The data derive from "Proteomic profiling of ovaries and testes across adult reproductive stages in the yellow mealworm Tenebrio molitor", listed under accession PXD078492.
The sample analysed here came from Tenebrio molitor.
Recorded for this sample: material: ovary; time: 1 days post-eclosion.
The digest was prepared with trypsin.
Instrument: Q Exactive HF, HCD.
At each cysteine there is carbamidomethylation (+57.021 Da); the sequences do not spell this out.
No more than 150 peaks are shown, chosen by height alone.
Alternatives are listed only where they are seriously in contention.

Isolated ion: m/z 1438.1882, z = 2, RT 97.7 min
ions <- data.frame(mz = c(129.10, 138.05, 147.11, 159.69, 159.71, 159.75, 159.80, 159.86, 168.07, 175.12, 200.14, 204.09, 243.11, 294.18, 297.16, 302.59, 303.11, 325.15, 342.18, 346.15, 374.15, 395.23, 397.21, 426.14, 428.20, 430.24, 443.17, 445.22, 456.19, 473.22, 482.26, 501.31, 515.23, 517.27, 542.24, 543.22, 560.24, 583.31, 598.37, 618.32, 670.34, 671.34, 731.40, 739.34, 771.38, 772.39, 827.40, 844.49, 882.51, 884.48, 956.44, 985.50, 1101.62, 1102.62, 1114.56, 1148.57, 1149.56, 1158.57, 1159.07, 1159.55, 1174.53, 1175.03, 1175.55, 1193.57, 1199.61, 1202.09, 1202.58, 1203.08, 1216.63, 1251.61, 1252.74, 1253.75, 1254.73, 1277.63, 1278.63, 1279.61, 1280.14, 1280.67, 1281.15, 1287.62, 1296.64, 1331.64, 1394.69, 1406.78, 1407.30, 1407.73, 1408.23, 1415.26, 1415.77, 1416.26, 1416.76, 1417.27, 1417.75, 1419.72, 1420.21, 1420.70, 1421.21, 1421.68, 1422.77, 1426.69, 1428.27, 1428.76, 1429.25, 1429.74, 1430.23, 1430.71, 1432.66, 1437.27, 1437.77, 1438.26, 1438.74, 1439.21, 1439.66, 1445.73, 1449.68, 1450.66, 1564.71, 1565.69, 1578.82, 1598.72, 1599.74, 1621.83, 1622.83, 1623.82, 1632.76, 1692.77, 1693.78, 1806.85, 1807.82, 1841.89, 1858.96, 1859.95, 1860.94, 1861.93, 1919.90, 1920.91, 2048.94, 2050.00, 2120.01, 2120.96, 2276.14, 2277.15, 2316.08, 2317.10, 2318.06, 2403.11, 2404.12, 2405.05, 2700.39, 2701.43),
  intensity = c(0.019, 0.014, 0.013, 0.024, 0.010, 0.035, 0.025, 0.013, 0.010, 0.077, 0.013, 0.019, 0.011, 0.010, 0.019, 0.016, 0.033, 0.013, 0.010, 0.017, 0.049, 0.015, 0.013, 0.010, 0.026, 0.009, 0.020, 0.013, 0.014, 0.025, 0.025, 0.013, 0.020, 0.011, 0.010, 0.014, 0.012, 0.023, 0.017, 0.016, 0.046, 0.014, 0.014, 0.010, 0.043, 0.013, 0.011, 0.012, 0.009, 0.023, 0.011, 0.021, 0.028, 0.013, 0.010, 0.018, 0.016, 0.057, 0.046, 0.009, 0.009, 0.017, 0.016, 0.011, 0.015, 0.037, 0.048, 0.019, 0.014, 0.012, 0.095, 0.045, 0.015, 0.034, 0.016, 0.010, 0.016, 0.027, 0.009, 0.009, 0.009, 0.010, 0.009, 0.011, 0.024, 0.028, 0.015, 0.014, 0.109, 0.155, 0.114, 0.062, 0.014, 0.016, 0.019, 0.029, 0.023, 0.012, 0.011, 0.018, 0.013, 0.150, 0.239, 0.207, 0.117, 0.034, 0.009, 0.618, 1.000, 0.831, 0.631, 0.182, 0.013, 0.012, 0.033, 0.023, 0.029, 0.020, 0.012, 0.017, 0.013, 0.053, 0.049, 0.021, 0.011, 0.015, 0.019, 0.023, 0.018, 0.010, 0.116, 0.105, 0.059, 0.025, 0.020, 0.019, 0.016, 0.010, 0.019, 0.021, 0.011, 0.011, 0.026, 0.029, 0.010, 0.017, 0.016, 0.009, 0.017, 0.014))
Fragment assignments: 147.11 -> y1 +K | 294.18 -> y2 +F | 395.23 -> y3 +T | 482.26 -> y4 +S | 583.31 -> y5 +T | 670.34 -> y6 +S | 771.38 -> y7 +T | 884.48 -> y8 +L | 985.50 -> y9 +T | 1148.57 -> y10 +Y | 1277.63 -> y11 +E | 1449.68 -> y13 +GD | 1564.71 -> y14 +D | 1692.77 -> y15 +K | 1806.85 -> y16 +N | 1919.90 -> y17 +L | 2048.94 -> y18 +E | 2120.01 -> y19 +A | 2316.08 -> y21 +PV | 1158.57 -> y21++ | 2403.11 -> y22 +S | 1202.09 -> y22++ | 1251.61 -> y23++ +V | 303.11 -> b3 +MGN | 374.15 -> b4 +A | 473.22 -> b5 +V | 560.24 -> b6 +S | 827.40 -> b9 +PVA | 956.44 -> b10 +E | 1426.69 -> b14 | 1598.72 -> b16 +GD | 129.10 -> y1-H2O | 1432.66 -> y13-NH3 | 456.19 -> b5-NH3 | 542.24 -> b6-H2O | 543.22 -> b6-NH3 | 739.34 -> b8-NH3 | 346.15 -> a4 | 445.22 -> a5 | 243.11 -> GNA internal | 342.18 -> GNAV internal | 671.34 -> y6 isotope | 772.39 -> y7 isotope | 1149.56 -> y10 isotope | 1159.07 -> y21++ isotope | 1202.58 -> y22++ isotope | 1203.08 -> y22++ 2nd isotope | 1278.63 -> y11 isotope | 1693.78 -> y15 isotope | 1920.91 -> y17 isotope | 2317.10 -> y21 isotope | 2404.12 -> y22 isotope
Proposed sequence: MGNAVSPVAELNKDGDEYTLTSTSTFK
Reliability: 0.99
Molecular formula: C123H195N31O46S
Calculated monoisotopic mass: 2874.3593 Da
Explained intensity: 15%
Cleavages seen: 22 of 26
Source protein: Fatty acid-binding protein, muscle (GEV33_010106, A0A8J6HDJ3)
Protein's organism: Tenebrio molitor
Order taken from the database: M1-N3, P7-V8, G15-D16